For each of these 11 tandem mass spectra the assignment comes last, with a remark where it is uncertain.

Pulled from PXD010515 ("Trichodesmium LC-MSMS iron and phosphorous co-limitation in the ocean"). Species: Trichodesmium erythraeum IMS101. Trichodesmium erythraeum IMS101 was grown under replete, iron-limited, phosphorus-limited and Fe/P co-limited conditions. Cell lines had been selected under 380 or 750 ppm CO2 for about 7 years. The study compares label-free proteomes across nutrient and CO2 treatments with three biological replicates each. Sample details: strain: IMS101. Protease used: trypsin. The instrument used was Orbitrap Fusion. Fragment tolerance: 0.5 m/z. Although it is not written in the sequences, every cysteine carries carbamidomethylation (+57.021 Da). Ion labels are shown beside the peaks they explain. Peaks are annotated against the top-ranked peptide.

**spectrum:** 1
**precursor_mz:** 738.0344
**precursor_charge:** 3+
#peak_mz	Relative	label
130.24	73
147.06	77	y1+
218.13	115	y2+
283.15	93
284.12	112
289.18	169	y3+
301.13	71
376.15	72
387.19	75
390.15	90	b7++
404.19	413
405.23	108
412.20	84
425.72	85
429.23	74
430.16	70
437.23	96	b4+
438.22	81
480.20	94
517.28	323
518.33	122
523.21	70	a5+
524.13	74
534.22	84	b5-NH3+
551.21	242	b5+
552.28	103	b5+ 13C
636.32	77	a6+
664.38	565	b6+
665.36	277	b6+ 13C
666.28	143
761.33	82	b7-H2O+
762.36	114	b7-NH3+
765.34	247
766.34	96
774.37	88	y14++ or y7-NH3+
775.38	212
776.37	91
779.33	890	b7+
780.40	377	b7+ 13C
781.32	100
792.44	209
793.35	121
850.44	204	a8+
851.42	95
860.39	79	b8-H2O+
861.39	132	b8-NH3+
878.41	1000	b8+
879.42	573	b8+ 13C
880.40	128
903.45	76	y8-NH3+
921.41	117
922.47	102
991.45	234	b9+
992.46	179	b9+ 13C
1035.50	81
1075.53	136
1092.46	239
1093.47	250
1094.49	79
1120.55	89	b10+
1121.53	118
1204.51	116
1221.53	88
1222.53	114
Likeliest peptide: LGEHNIDVLEGNEQFINAAK at M+1 (strong)

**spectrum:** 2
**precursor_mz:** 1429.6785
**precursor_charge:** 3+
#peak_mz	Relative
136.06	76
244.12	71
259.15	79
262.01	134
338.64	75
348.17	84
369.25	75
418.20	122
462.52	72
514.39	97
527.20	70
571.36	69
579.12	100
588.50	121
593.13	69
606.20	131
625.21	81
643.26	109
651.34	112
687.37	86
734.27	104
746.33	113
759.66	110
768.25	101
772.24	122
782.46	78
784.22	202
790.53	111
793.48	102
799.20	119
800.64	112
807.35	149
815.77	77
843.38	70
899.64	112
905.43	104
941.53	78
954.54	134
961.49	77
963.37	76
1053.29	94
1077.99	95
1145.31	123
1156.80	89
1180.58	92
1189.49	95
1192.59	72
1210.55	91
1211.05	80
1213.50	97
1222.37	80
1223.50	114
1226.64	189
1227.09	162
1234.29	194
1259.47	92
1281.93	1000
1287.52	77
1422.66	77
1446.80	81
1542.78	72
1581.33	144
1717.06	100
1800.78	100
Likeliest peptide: not identified

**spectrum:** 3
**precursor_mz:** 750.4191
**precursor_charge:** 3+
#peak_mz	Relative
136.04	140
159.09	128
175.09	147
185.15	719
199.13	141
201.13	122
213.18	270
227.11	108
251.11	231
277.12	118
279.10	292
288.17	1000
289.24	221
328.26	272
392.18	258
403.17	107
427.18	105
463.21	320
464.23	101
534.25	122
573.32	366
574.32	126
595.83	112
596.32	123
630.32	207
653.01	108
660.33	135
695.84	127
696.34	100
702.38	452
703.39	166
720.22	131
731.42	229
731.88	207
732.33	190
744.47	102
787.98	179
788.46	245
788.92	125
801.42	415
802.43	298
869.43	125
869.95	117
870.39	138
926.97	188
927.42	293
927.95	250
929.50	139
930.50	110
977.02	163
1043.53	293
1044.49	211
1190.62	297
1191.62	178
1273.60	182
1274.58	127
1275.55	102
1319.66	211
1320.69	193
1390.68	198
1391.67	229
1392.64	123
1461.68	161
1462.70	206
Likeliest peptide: no reliable match

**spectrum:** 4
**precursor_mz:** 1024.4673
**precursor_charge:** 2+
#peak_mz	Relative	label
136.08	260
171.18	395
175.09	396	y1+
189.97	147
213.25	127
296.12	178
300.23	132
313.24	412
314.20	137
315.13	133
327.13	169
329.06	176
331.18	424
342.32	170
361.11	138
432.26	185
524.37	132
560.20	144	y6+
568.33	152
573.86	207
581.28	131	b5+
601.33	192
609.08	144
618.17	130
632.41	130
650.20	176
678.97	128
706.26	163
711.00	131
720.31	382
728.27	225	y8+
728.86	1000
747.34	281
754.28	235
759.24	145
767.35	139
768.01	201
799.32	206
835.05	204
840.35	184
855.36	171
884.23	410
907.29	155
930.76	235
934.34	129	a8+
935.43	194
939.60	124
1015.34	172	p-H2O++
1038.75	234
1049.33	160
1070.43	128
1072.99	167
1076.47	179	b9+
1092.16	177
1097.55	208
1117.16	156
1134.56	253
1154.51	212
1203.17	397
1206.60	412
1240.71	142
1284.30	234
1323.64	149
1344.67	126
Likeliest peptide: S(ph)GKDITT(ph)VNFPPALASGGR (very weak); else S(ph)GKDIT(ph)TVNFPPALASGGR (very weak)
Too few site-determining ions to place the modification firmly.

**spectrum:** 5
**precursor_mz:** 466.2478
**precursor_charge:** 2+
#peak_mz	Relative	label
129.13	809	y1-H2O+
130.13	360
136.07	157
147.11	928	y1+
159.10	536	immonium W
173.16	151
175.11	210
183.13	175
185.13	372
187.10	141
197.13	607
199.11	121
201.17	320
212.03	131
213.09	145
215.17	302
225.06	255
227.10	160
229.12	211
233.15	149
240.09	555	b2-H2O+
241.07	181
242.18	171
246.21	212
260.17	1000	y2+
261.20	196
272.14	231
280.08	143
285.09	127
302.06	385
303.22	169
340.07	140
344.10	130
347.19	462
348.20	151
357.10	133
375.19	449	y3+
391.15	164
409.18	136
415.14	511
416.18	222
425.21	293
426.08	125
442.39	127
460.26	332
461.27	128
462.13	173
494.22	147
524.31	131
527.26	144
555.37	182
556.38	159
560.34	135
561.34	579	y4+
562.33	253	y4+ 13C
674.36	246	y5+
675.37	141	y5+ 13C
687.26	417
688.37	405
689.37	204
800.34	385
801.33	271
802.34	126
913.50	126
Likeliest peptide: EQLWDIK (strong)
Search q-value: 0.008

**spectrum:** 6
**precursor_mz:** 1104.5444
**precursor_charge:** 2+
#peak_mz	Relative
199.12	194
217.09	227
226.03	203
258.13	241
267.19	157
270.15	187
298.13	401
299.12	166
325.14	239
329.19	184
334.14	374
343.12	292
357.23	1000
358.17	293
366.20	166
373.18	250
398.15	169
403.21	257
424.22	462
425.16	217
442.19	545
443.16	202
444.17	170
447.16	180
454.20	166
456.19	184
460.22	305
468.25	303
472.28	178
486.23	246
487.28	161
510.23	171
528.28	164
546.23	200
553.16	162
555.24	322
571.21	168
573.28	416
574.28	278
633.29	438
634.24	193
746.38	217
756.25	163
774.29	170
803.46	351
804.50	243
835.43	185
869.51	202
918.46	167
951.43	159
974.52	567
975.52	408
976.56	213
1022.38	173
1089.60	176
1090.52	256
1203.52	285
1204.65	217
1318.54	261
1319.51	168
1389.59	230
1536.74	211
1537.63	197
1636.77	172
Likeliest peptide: unknown

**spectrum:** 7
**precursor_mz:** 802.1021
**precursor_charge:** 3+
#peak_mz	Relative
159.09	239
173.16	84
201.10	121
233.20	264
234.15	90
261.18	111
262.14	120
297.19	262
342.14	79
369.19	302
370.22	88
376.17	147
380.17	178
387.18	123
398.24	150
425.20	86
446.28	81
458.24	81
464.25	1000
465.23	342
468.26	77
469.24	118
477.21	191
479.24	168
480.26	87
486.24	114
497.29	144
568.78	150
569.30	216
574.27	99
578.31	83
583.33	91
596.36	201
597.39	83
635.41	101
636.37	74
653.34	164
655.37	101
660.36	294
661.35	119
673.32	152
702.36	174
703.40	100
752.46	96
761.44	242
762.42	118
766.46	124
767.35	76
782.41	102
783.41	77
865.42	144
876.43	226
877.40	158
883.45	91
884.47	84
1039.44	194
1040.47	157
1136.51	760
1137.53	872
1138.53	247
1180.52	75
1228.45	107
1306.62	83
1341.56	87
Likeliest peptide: no peptide assigned

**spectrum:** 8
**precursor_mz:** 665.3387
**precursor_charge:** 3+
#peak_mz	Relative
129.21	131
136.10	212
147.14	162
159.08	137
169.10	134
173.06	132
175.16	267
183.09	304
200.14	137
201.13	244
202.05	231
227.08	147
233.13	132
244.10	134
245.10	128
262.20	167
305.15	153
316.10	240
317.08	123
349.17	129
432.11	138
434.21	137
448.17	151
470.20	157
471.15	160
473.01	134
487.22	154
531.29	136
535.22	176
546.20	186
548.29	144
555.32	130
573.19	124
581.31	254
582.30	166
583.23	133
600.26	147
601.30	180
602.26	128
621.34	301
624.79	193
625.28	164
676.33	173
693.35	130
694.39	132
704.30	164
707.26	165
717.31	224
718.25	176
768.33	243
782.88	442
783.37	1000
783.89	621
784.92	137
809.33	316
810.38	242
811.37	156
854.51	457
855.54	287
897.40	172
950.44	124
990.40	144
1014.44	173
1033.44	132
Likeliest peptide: unassigned

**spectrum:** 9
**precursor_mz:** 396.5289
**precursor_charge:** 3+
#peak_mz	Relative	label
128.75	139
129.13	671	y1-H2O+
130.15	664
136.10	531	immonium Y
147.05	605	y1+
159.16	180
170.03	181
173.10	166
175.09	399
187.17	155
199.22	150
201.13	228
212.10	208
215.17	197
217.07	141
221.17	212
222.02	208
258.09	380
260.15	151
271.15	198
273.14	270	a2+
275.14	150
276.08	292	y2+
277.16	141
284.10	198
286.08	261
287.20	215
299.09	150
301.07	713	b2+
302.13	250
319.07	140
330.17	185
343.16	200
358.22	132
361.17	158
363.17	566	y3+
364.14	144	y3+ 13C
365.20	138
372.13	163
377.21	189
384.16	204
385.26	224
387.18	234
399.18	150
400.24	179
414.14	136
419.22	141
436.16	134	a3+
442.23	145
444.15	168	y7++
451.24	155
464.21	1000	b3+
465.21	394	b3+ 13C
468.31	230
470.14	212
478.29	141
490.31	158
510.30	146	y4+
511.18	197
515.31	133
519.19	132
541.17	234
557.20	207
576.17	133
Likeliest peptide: YHYLTFSEK (strong)
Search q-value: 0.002

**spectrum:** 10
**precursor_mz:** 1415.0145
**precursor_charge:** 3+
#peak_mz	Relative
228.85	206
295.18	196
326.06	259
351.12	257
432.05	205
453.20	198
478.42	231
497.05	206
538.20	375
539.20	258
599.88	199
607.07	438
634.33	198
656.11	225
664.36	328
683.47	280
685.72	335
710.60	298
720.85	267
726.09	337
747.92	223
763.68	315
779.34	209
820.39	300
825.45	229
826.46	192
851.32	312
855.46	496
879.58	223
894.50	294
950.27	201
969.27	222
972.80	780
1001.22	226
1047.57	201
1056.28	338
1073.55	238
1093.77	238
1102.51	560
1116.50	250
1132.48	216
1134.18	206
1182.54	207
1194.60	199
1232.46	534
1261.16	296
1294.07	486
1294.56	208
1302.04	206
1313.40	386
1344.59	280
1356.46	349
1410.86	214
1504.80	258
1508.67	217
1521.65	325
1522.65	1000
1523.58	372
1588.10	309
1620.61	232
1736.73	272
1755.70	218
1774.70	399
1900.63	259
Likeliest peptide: no peptide assigned

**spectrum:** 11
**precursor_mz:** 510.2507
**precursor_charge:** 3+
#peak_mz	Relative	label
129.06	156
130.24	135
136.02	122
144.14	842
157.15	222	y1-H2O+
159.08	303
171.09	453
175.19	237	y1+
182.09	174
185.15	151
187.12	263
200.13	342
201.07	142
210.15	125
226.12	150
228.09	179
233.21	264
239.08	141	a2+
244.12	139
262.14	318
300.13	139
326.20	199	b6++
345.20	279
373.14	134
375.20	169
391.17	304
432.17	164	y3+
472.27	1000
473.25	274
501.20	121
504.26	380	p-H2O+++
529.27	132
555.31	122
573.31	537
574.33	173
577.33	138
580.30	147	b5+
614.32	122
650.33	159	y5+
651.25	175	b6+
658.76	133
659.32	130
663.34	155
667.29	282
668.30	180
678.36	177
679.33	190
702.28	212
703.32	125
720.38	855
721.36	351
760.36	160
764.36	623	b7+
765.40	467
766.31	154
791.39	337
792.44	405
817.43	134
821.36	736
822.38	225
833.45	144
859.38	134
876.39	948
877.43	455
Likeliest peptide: HEAEIALDAFQER (very weak)